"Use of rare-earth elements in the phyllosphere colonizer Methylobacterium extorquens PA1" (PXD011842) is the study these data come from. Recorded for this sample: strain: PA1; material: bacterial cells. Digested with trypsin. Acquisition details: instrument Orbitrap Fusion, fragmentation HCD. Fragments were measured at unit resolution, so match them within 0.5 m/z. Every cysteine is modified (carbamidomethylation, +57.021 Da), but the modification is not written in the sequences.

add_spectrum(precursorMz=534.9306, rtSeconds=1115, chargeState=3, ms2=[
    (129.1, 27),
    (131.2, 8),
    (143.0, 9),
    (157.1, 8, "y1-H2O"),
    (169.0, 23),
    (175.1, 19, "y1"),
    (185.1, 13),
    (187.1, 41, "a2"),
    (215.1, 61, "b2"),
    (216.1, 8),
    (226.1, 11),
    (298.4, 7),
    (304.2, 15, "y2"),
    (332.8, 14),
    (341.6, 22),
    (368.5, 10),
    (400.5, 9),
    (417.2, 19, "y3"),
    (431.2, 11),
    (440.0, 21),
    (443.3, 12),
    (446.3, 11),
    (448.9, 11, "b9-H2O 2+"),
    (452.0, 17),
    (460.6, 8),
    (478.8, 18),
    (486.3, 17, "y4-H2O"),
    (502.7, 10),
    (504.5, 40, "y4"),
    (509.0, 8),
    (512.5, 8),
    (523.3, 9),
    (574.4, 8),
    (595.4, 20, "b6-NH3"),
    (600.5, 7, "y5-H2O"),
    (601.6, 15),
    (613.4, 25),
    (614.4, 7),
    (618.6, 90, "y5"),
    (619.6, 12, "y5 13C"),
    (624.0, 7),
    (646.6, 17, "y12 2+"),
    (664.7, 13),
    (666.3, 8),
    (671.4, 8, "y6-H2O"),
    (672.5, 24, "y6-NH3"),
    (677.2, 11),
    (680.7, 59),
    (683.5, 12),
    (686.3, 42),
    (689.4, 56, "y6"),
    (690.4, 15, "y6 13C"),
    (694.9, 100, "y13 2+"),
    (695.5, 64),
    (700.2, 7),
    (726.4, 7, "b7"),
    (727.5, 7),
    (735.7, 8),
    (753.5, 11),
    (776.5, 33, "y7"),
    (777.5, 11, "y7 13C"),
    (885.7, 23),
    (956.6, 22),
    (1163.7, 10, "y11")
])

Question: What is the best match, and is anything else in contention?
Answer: {"VDPKGDNTSANSIER": "99%"}

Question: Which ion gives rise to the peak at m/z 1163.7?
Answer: What appears at m/z 1163.7 is y11, namely the last 11 residues (GDNTSANSIER), charge 1+.

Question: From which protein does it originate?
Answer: Chemotaxis protein CheA (KEC54_08825, A0AAX3WJD4), residues 504 to 518; it is shared, with other genes numbering 1.

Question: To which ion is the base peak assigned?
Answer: m/z 694.9, ion y13 2+, the last 13 residues (PKGDNTSANSIER), charge 2+.

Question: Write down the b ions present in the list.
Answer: b2 and b7.